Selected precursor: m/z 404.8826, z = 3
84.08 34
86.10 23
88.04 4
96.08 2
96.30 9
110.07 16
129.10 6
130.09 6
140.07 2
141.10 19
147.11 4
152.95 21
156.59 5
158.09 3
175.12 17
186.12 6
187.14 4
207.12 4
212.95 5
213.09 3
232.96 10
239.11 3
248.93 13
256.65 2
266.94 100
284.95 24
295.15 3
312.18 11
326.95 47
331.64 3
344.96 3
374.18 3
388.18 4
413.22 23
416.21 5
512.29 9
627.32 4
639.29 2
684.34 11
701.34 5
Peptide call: (cam)-KETLGDVTHR (75%); K(cam)ETLGDVTHR (10%)
Too few site-determining ions to place the modification firmly.
From protein: Signal peptidase I (lepB, P00803) | Protein positions: 228-237 | Organism: Escherichia coli | Neutral mass: 1211.626 Da
Fragment annotation for the leading candidate: Imm-K-NH3 at 84.08; Imm-L/I at 86.10; Imm-D at 88.04; Imm-H at 110.07; y2²⁺ at 156.59; y1-NH3 at 158.09; y1 at 175.12; b1 at 186.12; y3²⁺ at 207.12; y4²⁺ at 256.65; y2-NH3 at 295.15; y2 at 312.18; y3 at 413.22; b3 at 416.21; y4 at 512.29; y5 at 627.32; y6 at 684.34; b6 at 701.34

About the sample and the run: Sample origin: Escherichia coli. Proteins were digested with trypsin. Which instrument and fragmentation? Q Exactive and HCD.